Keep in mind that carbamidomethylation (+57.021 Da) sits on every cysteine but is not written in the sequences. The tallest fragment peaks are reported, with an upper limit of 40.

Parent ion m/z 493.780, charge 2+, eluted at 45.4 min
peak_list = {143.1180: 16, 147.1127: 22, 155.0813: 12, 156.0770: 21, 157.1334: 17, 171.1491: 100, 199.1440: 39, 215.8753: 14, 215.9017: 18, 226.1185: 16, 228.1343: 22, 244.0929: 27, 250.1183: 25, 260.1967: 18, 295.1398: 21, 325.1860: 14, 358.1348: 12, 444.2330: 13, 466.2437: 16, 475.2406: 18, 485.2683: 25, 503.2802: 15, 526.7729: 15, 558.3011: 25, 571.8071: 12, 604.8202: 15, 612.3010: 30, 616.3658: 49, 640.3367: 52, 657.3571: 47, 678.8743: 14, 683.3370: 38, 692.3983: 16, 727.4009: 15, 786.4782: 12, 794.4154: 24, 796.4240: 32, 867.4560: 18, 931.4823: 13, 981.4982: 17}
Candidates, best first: {"EAAVIQDLK": "90%"}
Modifications: none; Chemical formula: C43H75N11O15; Theoretical neutral mass: 985.5444 Da; Source protein: Early endosome antigen 1 (EEA1, A0AAA9T7M1); Taxon: Bos taurus; Observed mass: 985.545 Da; Residues the ladder does not order: E1-A2, A3-V4, Q6-D7
Explained peaks: y5 at 616.37; p-NH3²⁺ at 485.27; y1 at 147.11; y2 at 260.20; y4 at 503.28; y7 at 786.48
Probable co-eluting peptide: VVAGVANALAHRYH, charge 3, m/z 493.27; its peaks: y1 at 156.08; b2 at 199.14; y3 at 475.24; y4 at 612.30; y5 at 683.34; y6 at 796.42; y7 at 867.46; y8 at 981.50

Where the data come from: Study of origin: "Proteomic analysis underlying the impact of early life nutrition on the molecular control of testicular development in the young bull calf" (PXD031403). Material from Bos taurus was analysed. Conditions of this sample: material: testes parenchyma. Protease for the digest: trypsin. Data were collected with HCD fragmentation on Q Exactive.